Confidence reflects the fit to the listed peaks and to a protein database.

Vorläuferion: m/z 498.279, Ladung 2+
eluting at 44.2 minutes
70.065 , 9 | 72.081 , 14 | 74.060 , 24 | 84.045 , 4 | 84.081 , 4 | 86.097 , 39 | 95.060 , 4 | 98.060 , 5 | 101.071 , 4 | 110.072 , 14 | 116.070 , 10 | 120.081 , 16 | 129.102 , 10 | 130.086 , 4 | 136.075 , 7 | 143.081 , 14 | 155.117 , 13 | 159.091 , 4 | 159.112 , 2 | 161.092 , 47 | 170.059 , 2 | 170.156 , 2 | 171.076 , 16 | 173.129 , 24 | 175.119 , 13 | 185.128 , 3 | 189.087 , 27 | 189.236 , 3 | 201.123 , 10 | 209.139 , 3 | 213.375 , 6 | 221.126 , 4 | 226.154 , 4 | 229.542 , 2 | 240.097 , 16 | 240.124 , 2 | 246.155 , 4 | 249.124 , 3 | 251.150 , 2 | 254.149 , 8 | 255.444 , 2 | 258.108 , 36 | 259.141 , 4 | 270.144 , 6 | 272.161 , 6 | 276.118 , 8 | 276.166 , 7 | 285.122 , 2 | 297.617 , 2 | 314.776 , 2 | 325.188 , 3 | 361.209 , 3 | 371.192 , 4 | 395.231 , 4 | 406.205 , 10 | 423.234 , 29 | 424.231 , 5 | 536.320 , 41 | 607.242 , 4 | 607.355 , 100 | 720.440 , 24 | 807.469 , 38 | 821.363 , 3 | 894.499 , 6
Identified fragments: 607.355 y5, 161.092 a2, 536.320 y4, 86.097 immonium L/I, 807.469 y7, 258.108 b3-H2O, 423.234 y3, 189.087 b2, 173.129 int SI-CO, 720.440 y6, 74.060 a1, 171.076 b2-H2O, 120.081 immonium F, 175.119 y1, 406.205 y3-NH3, 201.123 int SI, 254.149 int SIA-H2O, 276.118 b3, 276.166 y2, 272.161 int SIA, 894.499 y8, 371.192 b4-H2O, 395.231 y7-H2O++, 221.126 int FT-CO, 259.141 y2-NH3, 185.128 int IA, 249.124 int FT
Match: TSSIAIFTR
ID confidence: 99%
Theoretical neutral mass: 994.5447 Da | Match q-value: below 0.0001 | Residues whose order the peaks leave open: none

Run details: Species: Maribacter sp. MAR_2009_72. Cells pelleted, bead-beating lysis, short SDS-PAGE run, in-gel trypsin digestion, C18 desalting; EASY-nLC 1200 with self-packed C18 column, 85 min gradient, Q Exactive HF data-dependent top 15 acquisition, label-free quantification. Conditions of this sample: strain: MAR_2009_72 (DSM 29384); material: cells; medium: HaHa_100V with 0.3 g/L casamino acids; treatment: galactose; dose: 2 g/L; time: harvest at OD600 0.25. Protease: trypsin. Run on Q Exactive HF, fragmented with HCD.